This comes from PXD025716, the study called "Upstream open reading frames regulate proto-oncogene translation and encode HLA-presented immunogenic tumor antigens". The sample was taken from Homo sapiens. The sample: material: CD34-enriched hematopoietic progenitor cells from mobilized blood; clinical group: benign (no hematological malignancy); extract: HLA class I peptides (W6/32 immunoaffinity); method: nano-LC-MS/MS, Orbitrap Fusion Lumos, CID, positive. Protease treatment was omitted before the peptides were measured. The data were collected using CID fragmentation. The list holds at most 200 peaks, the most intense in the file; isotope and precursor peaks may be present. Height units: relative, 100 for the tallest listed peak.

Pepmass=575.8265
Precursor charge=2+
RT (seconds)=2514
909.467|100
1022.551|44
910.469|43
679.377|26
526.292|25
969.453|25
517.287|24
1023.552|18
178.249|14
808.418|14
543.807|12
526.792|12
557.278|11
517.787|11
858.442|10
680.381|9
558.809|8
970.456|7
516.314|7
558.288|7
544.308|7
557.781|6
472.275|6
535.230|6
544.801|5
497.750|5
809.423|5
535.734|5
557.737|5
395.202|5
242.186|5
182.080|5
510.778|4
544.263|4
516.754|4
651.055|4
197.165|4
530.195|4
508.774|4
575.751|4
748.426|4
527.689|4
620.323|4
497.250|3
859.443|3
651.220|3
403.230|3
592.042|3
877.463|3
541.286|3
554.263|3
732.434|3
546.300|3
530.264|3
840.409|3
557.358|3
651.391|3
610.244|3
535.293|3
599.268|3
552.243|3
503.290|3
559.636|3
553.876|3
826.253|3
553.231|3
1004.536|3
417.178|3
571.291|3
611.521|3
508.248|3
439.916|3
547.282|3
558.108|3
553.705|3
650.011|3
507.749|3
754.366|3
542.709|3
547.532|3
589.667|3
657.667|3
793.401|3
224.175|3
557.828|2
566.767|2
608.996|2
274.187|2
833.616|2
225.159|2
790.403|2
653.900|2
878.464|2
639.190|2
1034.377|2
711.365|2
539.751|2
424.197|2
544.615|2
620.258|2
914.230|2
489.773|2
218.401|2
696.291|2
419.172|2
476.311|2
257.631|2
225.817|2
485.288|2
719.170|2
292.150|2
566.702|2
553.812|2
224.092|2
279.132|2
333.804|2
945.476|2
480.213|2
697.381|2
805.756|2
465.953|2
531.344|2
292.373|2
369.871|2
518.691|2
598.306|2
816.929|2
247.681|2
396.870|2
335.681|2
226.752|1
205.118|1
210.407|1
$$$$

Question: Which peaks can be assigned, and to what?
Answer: y2 +RV 274.19, y3 +E 403.23, y4 +L 516.31, y5 +Y 679.38, y6 +E 808.42, y7 +T 909.47, y8 +I 1022.55, b2 +KI 242.19, b4 +TE 472.28, b6 +YL 748.43, b7 +E 877.46, b8(2+) +R 517.29, y6-18 790.40, y8-18 1004.54, b2-18 224.18, b2-17 225.16, b8-17(2+) 508.77, b8(2+) iso1 517.79, y5 iso1 680.38, y6 iso1 809.42, b7 iso1 878.46, y7 iso1 910.47, y8 iso1 1023.55

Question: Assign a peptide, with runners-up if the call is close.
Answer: KITEYLERV
Confidence in the match: confident

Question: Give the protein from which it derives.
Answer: Calpain-7 (CAPN7, Q9Y6W3), residues 56 to 64.